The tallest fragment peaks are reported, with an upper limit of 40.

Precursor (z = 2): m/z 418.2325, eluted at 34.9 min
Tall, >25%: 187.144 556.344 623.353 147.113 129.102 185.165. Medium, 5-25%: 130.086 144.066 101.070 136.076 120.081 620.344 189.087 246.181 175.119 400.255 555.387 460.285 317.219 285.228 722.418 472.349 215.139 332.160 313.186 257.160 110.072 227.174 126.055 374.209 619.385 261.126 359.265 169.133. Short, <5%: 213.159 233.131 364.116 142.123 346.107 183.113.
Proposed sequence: DTM(ox)LLVK - almost certain, 99%
Precursor mass error: -2.0 ppm; Matched intensity: 27%; Bond coverage: 5 of 6; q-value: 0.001; Observed mass: 834.450 Da; Stretches of unproven order: D1-T2
Peaks accounted for: y1-H2O = 129.102 | y1-NH3 = 130.086 | y1 = 147.113 | a2 = 189.087 | y2 = 246.181 | b3-H2O = 346.107 | y3 = 359.265 | b3 = 364.116 | y4 = 472.349 | y5-CH4SO = 555.387 | y5 = 619.385

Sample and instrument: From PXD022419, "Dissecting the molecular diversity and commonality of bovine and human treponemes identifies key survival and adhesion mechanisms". Conditions of this sample: material: cell pellet. Protease for the digest: trypsin. Data were collected on Q Exactive.